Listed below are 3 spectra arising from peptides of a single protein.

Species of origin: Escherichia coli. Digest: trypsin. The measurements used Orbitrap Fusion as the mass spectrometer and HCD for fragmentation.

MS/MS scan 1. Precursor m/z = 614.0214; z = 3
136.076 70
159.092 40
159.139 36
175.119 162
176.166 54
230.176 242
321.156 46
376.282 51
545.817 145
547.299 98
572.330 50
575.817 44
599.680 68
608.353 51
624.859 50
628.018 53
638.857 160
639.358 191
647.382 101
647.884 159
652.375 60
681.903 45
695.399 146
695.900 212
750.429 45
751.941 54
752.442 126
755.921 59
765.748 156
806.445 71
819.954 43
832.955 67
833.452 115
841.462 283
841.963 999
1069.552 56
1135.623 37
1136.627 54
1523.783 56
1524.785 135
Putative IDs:
1. (tmt)-TTDK(tmt)GEWLLYR | very high, 99%
Fragment ions: 175.119: y1; 750.429: y5; 647.382: y8++; 547.299: b3; 545.817: b6++; 638.857: b7++; 695.399: b8++; 751.941: b9++; 321.156: y2-NH3; 695.900: y9-H2O++; 608.353: prec-NH3+++; 136.076: immonium Y; 159.092: immonium W; 639.358: b7++ iso1; 647.884: y8++ iso1

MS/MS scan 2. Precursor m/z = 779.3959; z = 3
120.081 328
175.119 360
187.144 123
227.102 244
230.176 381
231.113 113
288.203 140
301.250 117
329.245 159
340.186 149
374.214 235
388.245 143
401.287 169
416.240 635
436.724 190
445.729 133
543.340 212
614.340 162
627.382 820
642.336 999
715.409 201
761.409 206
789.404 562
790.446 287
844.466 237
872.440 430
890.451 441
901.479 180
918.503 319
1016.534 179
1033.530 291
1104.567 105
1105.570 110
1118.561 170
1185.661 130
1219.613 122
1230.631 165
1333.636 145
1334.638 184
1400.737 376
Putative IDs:
1. (tmt)-GEPEFTIDNADQYPEILR | very high, 99%
Fragment ions: 175.119: y1; 288.203: y2; 401.287: y3; 627.382: y5; 790.446: y6; 918.503: y7; 1033.530: y8; 1104.567: y9; 1333.636: y11; 642.336: b4; 789.404: b5; 890.451: b6; 1118.561: b8; 901.479: y7-NH3; 872.440: b6-H2O; 227.102: internal-EP; 340.186: internal-PEI; 120.081: immonium F; 1105.570: y9 iso1; 1334.638: y11 iso1

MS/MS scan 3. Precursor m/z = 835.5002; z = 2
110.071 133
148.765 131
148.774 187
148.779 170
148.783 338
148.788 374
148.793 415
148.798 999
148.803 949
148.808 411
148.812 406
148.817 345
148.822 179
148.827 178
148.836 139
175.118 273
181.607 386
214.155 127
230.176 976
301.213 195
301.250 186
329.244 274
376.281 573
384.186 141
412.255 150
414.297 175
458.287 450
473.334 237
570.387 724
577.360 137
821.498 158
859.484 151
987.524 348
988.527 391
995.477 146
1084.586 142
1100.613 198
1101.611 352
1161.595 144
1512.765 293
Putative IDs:
1. (tmt)-VEIGTEELPPK(tmt) | very high, 99%
Fragment ions: 376.281: y1; 473.334: y2; 570.387: y3; 329.244: b1; 458.287: b2; 987.524: b7; 1100.613: b8; 301.250: a1; 988.527: b7 iso1

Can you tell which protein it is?
Glycine--tRNA ligase beta subunit (glyS, P67031).

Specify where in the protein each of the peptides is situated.
VEIGTEELPPK (8-18), TTDKGEWLLYR (109-119), GEPEFTIDNADQYPEILR (193-210).

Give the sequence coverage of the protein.
They cover 6% of the protein, 40 of its 689 residues.